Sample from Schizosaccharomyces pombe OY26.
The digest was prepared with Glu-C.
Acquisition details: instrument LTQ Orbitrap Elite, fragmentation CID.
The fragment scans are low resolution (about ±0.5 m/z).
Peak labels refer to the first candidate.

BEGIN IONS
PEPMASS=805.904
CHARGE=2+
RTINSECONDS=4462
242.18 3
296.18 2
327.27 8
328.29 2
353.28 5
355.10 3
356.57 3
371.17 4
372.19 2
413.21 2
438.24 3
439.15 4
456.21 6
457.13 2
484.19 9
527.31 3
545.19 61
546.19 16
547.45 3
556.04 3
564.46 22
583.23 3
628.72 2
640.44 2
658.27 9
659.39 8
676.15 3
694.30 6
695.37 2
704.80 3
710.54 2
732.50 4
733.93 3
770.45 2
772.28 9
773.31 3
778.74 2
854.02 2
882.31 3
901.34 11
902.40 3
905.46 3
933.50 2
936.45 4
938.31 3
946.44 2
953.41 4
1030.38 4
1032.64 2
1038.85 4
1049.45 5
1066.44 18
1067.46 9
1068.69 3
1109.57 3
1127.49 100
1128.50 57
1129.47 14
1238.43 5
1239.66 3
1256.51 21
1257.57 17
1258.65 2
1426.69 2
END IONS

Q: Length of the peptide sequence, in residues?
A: The peptide is 15 residues long.

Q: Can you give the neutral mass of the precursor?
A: Computed: 1609.793 Da. Method: (m/z − 1.00728) × 2.

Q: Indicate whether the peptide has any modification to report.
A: The answer is no.

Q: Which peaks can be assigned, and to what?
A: 545.19 y5, 658.27 y6, 772.28 y7, 901.34 y8, 1030.38 y9, 1127.49 y10, 564.46 y10(2+), 1256.51 y11, 628.72 y11(2+), 1426.69 y13, 242.18 b3, 355.10 b4, 484.19 b5, 953.41 b9, 1066.44 b10, 1238.43 y11-H2O, 936.45 b9-NH3, 1049.45 b10-NH3, 327.27 a4, 456.21 a5, 546.19 y5 13C, 773.31 y7 13C, 902.40 y8 13C, 1067.46 b10 13C, 1128.50 y10 13C, 1257.57 y11 13C

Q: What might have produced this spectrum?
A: {"LAGIEPEENIPRGSE": "almost certain"}